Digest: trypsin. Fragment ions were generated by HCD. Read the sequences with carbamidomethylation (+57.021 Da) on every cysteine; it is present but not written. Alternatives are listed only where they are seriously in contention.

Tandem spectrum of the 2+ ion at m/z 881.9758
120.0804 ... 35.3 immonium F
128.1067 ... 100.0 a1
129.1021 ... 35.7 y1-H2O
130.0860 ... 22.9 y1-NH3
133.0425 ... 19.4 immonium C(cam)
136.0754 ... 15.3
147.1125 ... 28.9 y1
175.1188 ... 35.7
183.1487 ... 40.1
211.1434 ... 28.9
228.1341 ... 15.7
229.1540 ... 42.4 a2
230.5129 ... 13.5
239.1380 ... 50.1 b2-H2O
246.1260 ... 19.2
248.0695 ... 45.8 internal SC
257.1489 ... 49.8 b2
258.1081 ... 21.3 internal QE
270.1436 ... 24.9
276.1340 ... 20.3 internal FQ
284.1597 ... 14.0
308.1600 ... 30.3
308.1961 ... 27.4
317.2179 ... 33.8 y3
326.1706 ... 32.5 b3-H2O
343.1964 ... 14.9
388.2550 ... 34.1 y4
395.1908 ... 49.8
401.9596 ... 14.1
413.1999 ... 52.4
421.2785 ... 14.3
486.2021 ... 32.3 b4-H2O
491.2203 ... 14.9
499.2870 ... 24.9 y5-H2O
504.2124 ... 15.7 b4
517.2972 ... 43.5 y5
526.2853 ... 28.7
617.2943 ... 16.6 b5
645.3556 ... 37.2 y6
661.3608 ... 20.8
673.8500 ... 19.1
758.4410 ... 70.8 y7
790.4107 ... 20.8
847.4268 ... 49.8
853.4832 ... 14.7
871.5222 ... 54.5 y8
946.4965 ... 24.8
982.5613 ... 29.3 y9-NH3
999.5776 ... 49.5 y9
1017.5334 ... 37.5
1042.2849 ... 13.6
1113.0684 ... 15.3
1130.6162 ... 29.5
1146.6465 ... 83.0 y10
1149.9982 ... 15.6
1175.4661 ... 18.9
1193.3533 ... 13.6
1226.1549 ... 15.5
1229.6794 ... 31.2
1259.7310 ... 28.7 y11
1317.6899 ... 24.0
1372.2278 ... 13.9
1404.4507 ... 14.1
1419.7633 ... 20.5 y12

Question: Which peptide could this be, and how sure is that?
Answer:
#1 (+42.01)-ITSCIFQLLQEAGIK (99%)